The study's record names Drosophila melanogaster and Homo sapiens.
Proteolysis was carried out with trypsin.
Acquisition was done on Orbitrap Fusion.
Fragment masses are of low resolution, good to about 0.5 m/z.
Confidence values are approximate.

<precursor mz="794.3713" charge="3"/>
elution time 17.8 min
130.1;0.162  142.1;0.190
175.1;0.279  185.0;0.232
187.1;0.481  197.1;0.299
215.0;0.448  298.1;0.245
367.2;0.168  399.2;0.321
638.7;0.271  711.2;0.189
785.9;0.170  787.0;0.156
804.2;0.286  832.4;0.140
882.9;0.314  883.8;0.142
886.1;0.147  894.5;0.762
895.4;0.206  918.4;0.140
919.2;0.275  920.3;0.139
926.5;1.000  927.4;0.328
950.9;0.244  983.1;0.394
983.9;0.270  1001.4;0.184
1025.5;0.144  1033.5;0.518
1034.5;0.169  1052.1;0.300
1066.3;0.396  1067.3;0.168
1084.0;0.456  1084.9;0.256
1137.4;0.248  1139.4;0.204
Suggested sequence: LTTTLSTNQM[+15.9949]HAFDQNNC[+57.0215]LR
Match confidence: 99%
Next best: none
PTMs: oxidation on M10 and carbamidomethylation on C18
Chemical formula: C97H157N31O35S2
Precursor error: +0.9 ppm
Explained intensity: 58%
From protein: DNA topoisomerase 2 (Top2, P15348)
Location: 973-992
Observed mass: 2380.092 Da
Order taken from the database: L1-T2, T7-Q9, M10-H11, Q15-L19
Peak assignments:
130.1;0.162(unknown)  142.1;0.190(unknown)
175.1;0.279(y1)  185.0;0.232(unknown)
187.1;0.481(a2)  197.1;0.299(b2-18)
215.0;0.448(b2)  298.1;0.245(b3-18)
367.2;0.168(unknown)  399.2;0.321(b4-18)
638.7;0.271(unknown)  711.2;0.189(y11(2+))
785.9;0.170(unknown)  787.0;0.156(unknown)
804.2;0.286(y6)  832.4;0.140(y13(2+) or b8)
882.9;0.314(y14(2+))  883.8;0.142(unknown)
886.1;0.147(unknown)  894.5;0.762(unknown)
895.4;0.206(unknown)  918.4;0.140(unknown)
919.2;0.275(y7)  920.3;0.139(y7+i)
926.5;1.000(y15(2+))  927.4;0.328(unknown)
950.9;0.244(unknown)  983.1;0.394(y16(2+))
983.9;0.270(unknown)  1001.4;0.184(unknown)
1025.5;0.144(unknown)  1033.5;0.518(y17(2+))
1034.5;0.169(unknown)  1052.1;0.300(unknown)
1066.3;0.396(y8)  1067.3;0.168(y8+i)
1084.0;0.456(y18(2+))  1084.9;0.256(unknown)
1137.4;0.248(y9)  1139.4;0.204(unknown)